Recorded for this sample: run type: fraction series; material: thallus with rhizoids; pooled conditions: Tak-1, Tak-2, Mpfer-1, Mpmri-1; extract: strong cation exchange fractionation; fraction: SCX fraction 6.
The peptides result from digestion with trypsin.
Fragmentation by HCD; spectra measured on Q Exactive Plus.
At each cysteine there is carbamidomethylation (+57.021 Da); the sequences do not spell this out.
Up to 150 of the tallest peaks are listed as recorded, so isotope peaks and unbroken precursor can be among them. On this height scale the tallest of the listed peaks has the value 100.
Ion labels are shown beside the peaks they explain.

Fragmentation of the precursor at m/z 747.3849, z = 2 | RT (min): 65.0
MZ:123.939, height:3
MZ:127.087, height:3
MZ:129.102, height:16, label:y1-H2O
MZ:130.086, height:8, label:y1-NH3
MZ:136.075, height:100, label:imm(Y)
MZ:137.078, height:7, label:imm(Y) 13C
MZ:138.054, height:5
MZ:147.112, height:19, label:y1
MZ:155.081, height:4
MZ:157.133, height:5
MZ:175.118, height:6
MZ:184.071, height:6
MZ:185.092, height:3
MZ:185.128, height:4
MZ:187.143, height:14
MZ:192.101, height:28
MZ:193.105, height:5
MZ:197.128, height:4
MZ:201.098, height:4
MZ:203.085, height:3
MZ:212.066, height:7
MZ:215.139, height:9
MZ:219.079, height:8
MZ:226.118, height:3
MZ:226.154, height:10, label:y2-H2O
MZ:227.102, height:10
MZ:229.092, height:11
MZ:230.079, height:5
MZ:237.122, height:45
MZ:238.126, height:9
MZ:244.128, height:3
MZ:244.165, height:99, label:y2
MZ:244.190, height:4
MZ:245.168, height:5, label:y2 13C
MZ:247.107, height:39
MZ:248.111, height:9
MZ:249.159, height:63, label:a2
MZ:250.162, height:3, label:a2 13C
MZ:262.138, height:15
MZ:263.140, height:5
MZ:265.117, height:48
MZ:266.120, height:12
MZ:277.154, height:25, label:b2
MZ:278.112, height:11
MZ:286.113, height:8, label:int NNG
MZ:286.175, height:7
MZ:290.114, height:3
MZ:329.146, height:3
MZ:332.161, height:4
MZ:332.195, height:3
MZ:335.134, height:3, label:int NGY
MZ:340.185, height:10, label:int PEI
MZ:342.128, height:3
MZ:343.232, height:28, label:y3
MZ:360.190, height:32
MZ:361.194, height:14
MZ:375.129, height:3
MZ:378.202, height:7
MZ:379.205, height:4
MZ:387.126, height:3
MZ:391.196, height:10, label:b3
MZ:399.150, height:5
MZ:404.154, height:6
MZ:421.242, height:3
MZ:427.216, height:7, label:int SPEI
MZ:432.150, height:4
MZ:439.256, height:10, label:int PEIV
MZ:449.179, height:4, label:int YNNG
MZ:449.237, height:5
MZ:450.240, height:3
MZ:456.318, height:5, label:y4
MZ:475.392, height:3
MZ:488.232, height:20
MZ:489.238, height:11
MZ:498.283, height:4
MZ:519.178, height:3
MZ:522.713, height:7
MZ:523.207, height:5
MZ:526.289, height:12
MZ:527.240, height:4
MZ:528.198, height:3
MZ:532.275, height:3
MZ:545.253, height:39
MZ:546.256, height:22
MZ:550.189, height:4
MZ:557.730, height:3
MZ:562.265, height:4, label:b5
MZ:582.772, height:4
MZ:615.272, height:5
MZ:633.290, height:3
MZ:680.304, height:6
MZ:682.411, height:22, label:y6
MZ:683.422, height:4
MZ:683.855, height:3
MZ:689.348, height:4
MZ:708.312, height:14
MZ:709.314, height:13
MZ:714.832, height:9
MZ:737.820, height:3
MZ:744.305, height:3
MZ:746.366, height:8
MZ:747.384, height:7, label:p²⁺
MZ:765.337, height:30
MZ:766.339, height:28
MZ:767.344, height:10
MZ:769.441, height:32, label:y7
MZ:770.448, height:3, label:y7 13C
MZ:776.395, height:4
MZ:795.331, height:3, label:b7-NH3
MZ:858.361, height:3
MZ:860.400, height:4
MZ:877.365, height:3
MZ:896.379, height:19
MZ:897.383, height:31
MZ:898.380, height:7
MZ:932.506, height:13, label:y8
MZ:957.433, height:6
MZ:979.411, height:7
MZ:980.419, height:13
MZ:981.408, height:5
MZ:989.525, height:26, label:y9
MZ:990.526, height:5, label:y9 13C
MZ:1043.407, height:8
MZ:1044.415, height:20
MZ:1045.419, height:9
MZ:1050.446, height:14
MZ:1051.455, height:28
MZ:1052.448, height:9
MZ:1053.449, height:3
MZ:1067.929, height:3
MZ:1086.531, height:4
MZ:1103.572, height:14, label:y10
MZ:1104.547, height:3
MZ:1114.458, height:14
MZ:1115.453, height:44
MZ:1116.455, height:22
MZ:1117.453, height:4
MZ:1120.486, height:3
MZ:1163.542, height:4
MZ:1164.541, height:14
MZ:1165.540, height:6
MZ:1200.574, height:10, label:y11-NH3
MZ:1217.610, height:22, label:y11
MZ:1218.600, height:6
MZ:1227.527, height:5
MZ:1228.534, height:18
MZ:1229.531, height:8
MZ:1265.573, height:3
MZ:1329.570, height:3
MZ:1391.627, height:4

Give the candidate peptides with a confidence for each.
LYNNGYSPEIVPK
Certainty: confident, 99%
Apparently also in the isolation window: YTIAM[+15.9949]MGYGPEDK/2 at m/z 746.33, with y2 262.138; b2 265.117; b3 378.202; b4 449.237; y4 488.232; y5 545.253; y7 765.337; y8 896.379; y9 1043.407; y11 1227.527